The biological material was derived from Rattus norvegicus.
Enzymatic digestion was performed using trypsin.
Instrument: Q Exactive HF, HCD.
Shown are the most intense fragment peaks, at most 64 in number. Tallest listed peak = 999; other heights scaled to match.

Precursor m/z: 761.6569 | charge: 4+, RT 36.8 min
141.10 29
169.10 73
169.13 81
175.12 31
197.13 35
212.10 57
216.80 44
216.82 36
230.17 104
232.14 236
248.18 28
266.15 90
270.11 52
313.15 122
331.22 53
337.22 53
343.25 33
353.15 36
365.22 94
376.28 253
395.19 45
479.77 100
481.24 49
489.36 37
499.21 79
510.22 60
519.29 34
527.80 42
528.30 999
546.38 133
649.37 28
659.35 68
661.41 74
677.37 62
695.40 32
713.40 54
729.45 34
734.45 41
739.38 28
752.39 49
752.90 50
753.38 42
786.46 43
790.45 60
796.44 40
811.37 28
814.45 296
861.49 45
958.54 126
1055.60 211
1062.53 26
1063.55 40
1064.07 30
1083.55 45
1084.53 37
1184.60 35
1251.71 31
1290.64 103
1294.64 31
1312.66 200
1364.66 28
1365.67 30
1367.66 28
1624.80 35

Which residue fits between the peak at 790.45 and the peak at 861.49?
The residue mass of alanine (A) is 71.04, which matches the gap of 71.04.

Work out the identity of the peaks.
* 141.10 = int. PA-CO
* 169.10 = int. PA
* 169.13 = int. PV-CO
* 197.13 = int. PV
* 212.10 = int. PN
* 230.17 = whole tag
* 266.15 = int. PAP
* 270.11 = int. PGD
* 313.15 = int. PNT
* 331.22 = b1
* 365.22 = int. PAPV
* 376.28 = y1
* 395.19 = int. PPAE
* 479.77 = y7^2
* 489.36 = y2
* 499.21 = int. PGDTQ
* 510.22 = int. PPAED
* 519.29 = y8-H2O^2
* 528.30 = y8^2
* 546.38 = y3
* 661.41 = y4
* 695.40 = b5-H2O
* 713.40 = b5
* 786.46 = a6
* 790.45 = y5
* 796.44 = b6-H2O
* 814.45 = b6
* 861.49 = y6
* 958.54 = y7
* 1055.60 = y8
* 1083.55 = b9
* 1184.60 = b10
* 1251.71 = y10
* 1294.64 = b11-H2O
* 1312.66 = b11
* 1624.80 = b14

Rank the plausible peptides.
(+229.16)-TPTPSTPGDTQPNTPAPVPPAEDGIK(+229.16)
Confidence: 99%

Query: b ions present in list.
b1, b5, b6, b9, b10, b11 and b14.